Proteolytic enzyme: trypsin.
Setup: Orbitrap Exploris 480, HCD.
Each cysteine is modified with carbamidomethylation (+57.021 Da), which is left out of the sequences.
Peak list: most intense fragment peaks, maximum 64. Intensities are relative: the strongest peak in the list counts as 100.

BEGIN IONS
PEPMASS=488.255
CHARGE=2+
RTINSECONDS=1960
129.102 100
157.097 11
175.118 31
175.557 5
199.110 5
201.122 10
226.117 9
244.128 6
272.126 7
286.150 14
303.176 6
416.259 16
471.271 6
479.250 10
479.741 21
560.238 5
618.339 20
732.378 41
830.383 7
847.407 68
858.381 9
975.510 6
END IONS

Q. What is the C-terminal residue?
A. Arginine (R)

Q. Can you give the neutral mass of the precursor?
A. Result 974.495 Da; calc: (m/z − 1.00728) × 2.

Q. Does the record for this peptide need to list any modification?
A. The answer is no.

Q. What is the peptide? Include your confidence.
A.
1) KDNMALQR	high

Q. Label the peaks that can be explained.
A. 175.118 (y1), 303.176 (y2), 416.259 (y3), 618.339 (y5), 732.378 (y6), 847.407 (y7), 244.128 (b2), 286.150 (y2-17), 830.383 (y7-17), 226.117 (b2-18), 479.250 (precursor-18(2+)), 479.741 (precursor-17(2+))

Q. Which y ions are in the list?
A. y1, y2, y3, y5, y6 and y7.

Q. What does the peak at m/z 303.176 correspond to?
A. The signal at m/z 303.176 is annotated y2: the last 2 residues (QR), charge 1+.

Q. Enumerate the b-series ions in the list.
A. b2.

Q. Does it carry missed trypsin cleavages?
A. Total missed: 1 (after K1).